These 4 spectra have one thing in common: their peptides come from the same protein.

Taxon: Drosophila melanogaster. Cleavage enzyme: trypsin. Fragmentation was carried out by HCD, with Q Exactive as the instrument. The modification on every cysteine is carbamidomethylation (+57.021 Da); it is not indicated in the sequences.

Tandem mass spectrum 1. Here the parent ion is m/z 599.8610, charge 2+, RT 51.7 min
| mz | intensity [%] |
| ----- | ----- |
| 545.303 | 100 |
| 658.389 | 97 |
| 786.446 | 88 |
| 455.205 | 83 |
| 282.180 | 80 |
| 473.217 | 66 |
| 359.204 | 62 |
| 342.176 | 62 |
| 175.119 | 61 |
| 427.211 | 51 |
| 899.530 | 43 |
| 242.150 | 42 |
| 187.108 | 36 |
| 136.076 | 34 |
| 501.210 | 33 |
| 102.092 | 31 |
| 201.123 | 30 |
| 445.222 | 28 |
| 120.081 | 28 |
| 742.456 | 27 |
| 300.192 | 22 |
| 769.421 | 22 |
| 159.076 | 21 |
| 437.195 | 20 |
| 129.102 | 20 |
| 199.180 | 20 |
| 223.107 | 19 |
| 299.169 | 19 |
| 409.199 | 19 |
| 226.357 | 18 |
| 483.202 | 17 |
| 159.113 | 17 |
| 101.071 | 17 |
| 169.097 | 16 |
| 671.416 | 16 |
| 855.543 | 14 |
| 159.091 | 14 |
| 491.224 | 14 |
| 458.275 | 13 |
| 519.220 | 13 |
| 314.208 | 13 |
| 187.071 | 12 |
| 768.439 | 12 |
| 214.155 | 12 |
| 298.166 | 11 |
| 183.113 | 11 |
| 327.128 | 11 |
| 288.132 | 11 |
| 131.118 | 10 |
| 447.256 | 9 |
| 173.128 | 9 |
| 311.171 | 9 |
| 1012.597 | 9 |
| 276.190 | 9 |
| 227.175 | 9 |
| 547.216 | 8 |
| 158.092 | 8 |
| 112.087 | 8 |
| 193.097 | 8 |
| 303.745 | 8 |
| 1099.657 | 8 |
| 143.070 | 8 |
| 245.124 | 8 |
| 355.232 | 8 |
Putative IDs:
#1 VSLLQISVPSR: very high, 99%
Identified fragments:
mz,ion
545.303,y5
658.389,y6
786.446,y7
282.180,b3-H2O
359.204,y3
342.176,y3-NH3
175.119,y1
899.530,y8
242.150,internal LQ
187.108,b2
201.123,internal SL
300.192,b3
769.421,y7-NH3
199.180,internal LL-CO
159.113,a2
101.071,immonium Q
169.097,b2-H2O
458.275,y4
314.208,internal SLL
768.439,y7-H2O
214.155,internal LQ-CO
183.113,internal SL-H2O
173.128,internal SL-CO
227.175,internal LL
158.092,y1-NH3
112.087,immonium R-NH3
1099.657,y10
245.124,y2-NH3
355.232,internal LLQ

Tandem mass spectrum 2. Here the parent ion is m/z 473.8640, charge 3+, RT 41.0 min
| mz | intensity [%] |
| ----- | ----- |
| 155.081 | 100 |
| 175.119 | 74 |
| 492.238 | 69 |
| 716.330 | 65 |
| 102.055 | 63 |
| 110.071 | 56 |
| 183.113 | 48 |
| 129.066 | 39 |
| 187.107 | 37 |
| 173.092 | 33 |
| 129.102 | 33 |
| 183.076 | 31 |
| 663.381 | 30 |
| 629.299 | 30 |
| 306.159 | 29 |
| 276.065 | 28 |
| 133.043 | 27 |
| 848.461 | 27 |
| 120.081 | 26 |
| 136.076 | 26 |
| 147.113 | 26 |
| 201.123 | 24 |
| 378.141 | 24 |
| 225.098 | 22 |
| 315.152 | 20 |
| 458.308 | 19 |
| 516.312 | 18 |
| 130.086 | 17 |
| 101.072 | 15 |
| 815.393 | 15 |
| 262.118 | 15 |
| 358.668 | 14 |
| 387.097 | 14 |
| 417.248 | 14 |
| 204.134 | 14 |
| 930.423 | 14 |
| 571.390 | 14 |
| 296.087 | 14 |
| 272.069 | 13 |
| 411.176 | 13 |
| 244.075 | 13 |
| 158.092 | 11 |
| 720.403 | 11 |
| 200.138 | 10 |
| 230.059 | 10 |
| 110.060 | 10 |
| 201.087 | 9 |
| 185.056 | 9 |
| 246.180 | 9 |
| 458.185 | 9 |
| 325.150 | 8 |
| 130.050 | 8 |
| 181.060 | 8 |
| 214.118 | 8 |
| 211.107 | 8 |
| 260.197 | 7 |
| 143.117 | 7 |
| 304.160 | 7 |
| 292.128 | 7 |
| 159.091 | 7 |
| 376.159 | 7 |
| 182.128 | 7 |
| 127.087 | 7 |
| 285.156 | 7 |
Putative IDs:
#1 EAECDVSHWMR: very high, 99%
Identified fragments:
mz,ion
175.119,y1
492.238,y3
716.330,y5
102.055,a1
110.071,immonium H
173.092,a2
183.076,b2-H2O
629.299,y4
306.159,y2
133.043,immonium C(cam)
315.152,y4 2+
815.393,y6
358.668,y5 2+
930.423,y7
411.176,internal SHW
158.092,y1-NH3
201.087,b2
159.091,immonium W
Likely also present: VGQFVIER [z=2] - b3 285.156, y2 304.160, y3 417.248, y4 516.312, y5 663.381, y7 848.461

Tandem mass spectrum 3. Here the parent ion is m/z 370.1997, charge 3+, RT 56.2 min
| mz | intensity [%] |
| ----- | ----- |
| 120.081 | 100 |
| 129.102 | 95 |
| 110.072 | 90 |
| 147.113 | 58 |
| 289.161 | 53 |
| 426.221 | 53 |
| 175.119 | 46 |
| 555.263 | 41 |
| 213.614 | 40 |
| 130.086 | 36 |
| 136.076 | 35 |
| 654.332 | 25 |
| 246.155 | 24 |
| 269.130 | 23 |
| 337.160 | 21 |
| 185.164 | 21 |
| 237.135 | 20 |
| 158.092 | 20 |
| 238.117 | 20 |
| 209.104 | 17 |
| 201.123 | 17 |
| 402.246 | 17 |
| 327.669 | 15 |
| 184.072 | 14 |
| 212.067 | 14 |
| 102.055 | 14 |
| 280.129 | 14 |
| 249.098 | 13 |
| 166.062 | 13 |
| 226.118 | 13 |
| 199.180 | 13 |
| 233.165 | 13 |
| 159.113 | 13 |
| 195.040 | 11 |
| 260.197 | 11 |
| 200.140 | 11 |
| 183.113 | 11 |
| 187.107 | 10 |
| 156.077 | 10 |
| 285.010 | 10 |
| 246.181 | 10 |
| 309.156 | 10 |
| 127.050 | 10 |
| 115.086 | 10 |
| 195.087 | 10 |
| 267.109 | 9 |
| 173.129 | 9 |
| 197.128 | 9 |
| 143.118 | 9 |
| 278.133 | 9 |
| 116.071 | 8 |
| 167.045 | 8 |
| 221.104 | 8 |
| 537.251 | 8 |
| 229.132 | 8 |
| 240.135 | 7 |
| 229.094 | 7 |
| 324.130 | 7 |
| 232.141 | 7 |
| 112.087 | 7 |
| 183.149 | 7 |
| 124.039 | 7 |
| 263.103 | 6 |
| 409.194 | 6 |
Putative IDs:
#1 NNLLVEHGGR: very high, 99%
Identified fragments:
mz,ion
110.072,immonium H
289.161,y3
426.221,y4
175.119,y1
555.263,y5
213.614,y4 2+
654.332,y6
269.130,y5-H2O 2+
158.092,y1-NH3
327.669,y6 2+
212.067,b2-NH3
102.055,immonium E
278.133,y5 2+
537.251,y5-H2O
229.094,b2
324.130,internal EHG
232.141,y2
112.087,immonium R-NH3
409.194,y4-NH3

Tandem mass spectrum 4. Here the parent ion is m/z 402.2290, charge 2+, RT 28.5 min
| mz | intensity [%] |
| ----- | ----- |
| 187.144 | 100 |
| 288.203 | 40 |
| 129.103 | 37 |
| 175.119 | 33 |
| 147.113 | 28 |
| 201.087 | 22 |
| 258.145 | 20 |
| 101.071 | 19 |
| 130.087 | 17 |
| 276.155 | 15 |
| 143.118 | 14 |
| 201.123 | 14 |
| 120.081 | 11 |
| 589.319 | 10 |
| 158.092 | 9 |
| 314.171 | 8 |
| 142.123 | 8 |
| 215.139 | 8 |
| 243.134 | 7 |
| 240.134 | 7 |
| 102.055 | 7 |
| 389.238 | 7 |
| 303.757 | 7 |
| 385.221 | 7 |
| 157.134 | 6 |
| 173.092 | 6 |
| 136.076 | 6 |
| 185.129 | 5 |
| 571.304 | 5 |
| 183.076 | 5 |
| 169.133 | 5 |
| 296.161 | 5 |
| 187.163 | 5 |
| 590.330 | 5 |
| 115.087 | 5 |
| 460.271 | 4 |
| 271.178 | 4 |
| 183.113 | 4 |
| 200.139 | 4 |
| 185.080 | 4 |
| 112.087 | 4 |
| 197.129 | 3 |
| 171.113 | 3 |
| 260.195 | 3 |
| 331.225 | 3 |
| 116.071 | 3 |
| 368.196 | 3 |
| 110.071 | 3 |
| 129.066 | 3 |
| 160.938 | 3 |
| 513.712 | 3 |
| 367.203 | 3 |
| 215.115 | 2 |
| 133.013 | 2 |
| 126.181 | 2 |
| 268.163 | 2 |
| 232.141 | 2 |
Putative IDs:
#1 TIEALEK: very high, 99%
Identified fragments:
mz,ion
187.144,a2
129.103,y1-H2O
147.113,y1
258.145,y2-H2O
130.087,y1-NH3
276.155,y2
589.319,y5
314.171,internal IEA
215.139,b2
102.055,immonium E
389.238,y3
571.304,y5-H2O
296.161,internal IEA-H2O
197.129,b2-H2O

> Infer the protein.
BcDNA.GH08860 (Tps1, Q9Y119).

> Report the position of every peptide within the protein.
TIEALEK (152-158), NNLLVEHGGR (259-268), VSLLQISVPSR (336-346), EAECDVSHWMR (480-490).

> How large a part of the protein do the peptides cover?
They cover 5% of the protein, 39 of its 809 residues.